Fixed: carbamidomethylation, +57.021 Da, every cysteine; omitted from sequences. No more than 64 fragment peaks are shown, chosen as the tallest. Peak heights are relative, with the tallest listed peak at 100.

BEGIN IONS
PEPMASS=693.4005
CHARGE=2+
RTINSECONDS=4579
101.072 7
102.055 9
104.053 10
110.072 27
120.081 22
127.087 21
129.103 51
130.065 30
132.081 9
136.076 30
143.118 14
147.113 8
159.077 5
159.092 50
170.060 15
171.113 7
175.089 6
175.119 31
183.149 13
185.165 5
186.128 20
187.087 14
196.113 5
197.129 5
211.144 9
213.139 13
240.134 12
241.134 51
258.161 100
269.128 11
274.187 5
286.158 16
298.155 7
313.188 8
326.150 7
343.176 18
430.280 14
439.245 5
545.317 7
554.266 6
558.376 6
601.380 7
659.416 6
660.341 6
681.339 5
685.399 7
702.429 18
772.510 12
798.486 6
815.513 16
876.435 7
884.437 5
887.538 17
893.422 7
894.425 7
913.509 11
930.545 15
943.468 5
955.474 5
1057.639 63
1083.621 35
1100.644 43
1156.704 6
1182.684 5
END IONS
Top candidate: WVGLDLTK[Carbamyl]GVVR (probable, 90%)
Elemental formula: C63H104N18O17; Theoretical neutral mass: 1384.7827 Da; Precursor mass error: +2.7 ppm; Explained intensity: 39%; Protein match: T-complex protein 1 subunit alpha (DPMN_102628, A0A9D4LJC9); Position in protein: 488-499; Precursor neutral mass: 1384.786 Da
Identified fragments:
159.092  immonium W
175.119  y1
258.161  a2
274.187  y2
286.158  b2
343.176  b3
430.280  y4
601.380  y5
685.399  y6-NH3
702.429  y6
798.486  y7-NH3
815.513  y7
913.509  y8-NH3
930.545  y8
1083.621  y10-NH3
1100.644  y10
1182.684  y11-NH3

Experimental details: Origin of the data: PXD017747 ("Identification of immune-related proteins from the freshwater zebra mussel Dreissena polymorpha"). Sample origin: Dreissena polymorpha. The protein sample was treated with trypsin for digestion. Note that the instrument was Q Exactive HF.